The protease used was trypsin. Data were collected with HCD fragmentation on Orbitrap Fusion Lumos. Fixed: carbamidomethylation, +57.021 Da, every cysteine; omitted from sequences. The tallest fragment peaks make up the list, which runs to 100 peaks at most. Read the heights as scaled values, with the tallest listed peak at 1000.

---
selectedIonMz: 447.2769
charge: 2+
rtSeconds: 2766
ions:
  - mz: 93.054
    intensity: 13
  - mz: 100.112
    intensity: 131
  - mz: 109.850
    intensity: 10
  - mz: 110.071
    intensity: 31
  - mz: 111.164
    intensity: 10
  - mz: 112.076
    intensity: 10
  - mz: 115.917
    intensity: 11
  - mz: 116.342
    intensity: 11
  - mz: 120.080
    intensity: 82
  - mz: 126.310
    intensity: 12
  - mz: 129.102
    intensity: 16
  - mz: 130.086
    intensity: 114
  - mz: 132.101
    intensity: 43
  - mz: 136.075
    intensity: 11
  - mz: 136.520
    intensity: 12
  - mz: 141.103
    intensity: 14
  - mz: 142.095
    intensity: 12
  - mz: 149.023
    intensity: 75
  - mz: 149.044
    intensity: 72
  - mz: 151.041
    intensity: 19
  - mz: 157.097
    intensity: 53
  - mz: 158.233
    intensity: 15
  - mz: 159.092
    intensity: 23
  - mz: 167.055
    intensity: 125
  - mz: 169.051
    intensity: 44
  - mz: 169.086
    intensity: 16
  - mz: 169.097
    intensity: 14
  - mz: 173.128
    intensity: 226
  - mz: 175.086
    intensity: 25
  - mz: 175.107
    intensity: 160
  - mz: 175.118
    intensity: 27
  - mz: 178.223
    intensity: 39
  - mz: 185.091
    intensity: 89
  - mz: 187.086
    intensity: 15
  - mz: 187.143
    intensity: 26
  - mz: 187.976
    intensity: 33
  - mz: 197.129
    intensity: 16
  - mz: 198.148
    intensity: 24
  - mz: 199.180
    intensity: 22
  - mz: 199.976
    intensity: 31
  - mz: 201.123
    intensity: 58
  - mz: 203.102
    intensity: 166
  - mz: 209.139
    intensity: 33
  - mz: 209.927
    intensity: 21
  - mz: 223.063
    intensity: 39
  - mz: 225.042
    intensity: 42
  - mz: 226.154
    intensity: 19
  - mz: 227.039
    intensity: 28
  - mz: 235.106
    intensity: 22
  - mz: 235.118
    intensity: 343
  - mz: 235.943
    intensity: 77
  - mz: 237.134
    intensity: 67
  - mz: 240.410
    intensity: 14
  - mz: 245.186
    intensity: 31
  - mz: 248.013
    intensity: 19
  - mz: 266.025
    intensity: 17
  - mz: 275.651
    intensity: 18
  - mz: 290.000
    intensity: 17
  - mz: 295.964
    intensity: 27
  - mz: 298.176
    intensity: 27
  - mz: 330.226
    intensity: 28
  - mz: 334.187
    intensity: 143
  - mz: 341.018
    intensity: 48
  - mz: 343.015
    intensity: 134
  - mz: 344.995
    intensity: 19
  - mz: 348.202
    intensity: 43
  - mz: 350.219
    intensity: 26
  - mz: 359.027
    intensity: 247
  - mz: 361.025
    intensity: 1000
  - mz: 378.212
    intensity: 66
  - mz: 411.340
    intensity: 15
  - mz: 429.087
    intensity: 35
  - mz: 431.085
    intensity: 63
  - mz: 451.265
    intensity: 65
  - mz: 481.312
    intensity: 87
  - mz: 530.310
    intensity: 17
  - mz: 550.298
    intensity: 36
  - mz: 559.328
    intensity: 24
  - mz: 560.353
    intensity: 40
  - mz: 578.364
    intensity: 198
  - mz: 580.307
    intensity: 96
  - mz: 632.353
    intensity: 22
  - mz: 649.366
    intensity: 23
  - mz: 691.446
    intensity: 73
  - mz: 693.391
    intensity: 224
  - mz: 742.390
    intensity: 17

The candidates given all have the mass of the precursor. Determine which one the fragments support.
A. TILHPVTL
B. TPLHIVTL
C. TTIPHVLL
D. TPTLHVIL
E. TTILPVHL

It's C: TTIPHVLL.

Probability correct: 99%
Assignments: 110.071 imm H, 132.101 y_1, 175.107 a_2, 185.091 b_2-H2O, 203.102 b_2, 245.186 y_2, 275.651 b_5^2, 298.176 b_3-H2O, 481.312 y_4, 550.298 b_5, 578.364 y_5, 649.366 b_6, 691.446 y_6